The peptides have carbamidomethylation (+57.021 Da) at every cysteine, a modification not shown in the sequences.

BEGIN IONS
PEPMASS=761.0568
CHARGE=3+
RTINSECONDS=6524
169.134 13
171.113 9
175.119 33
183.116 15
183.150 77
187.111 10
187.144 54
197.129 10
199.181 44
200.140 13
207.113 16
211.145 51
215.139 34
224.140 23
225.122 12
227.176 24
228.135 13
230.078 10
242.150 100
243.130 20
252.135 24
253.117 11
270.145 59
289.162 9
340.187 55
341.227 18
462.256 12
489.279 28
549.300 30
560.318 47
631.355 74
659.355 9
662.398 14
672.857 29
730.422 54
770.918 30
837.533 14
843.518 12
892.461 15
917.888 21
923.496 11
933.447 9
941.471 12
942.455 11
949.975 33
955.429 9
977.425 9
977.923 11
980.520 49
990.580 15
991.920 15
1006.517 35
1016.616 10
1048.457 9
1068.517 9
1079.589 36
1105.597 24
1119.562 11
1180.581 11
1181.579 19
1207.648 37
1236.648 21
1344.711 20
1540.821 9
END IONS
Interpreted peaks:
y1+: 175.119
a2+: 242.150
b2-H2O+: 252.135
b2-NH3+: 253.117
b2+: 270.145
y8++: 462.256
y5+: 549.300
y12++: 672.857
y14++: 770.918
y16++: 892.461
y8+: 923.496
y17++: 949.975
y9+: 980.520
y18++: 1006.517
y10+: 1079.589
y11+: 1207.648
y12+: 1344.711
y14+: 1540.821
Sequence: (+42.01)-NLLDNEPVHQVGNFISSSLR
Chance of being right: 75%
Other possibilities: none of these - 25%
Precursor neutral mass: 2280.149 Da

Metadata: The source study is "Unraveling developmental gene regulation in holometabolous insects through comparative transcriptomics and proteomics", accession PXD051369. Species: Bombyx mori. Sample details: material: whole animal; time: egg, freshly laid (white); stage: egg. Digestion enzyme: trypsin. Run on Orbitrap Exploris 480, fragmented with HCD.